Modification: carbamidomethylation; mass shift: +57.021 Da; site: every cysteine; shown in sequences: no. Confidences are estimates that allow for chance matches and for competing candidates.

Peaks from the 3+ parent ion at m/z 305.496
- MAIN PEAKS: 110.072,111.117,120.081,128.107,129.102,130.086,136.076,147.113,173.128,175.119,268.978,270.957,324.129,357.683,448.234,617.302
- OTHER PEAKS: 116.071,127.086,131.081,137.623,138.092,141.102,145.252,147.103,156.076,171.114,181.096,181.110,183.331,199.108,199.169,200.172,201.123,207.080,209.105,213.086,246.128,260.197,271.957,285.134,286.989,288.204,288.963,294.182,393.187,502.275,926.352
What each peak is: {"imm(H)": 110.072, "imm(F)": 120.081, "y1-18": 129.102, "y1-17": 130.086, "y1": 147.113, "a2": 173.128, "b2": 201.123, "y2": 294.182, "DAH internal": 324.129, "y6^2": 357.683, "y4": 502.275, "y5": 617.302}
Peptide: VTPDAHFK (98%)
Mods: none | Chemical formula: C42H63N11O12 | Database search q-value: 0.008 | Measured neutral mass: 913.466 Da | Order not shown by the fragments: V1-T2, A5-H6

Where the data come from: The sample under study is from Oryza sativa. Recorded for this sample: material: etiolated seedlings; treatment: ethylene; dose: 10 μL/L; time: 8 h ethylene, 2-day-old seedlings; extract: GFP-Trap immunoprecipitation. Peptides were generated by digestion with trypsin. The instrument was Q Exactive.